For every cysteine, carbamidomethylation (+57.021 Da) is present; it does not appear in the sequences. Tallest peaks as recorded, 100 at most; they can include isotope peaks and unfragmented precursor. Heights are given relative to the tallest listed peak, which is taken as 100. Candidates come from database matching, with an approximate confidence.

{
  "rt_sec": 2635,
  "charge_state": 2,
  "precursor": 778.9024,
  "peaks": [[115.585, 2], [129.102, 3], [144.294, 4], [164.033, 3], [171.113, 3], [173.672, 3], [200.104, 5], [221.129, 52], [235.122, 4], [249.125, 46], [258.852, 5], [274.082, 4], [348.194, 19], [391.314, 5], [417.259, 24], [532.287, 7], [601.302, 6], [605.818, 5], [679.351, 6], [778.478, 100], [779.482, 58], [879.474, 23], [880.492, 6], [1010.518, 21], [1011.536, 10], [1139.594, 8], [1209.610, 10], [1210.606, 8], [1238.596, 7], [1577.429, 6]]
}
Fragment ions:
- 221.129: a2
- 249.125: b2
- 417.259: y3
- 879.474: y7
- 1010.518: y8
- 348.194: b3
- 1209.610: y10
- 1210.606: y10+i
- 532.287: y4
- 679.351: y5
- 200.104: int. AQ
- 171.113: int. VA
Top candidate: TFVAQMTVFDKNR (secure, 99%)
Formula: C69H109N19O20S
Calculated monoisotopic mass: 1555.7817 Da
Precursor error: +5.5 ppm
Bond coverage: 7 of 12
Protein: Polycomb protein SUZ12 (SUZ12, Q15022)
Protein positions: 294-306
Precursor neutral mass: 1555.790 Da

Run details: Sample species: Homo sapiens. Digestion enzyme: trypsin. Acquired with HCD fragmentation.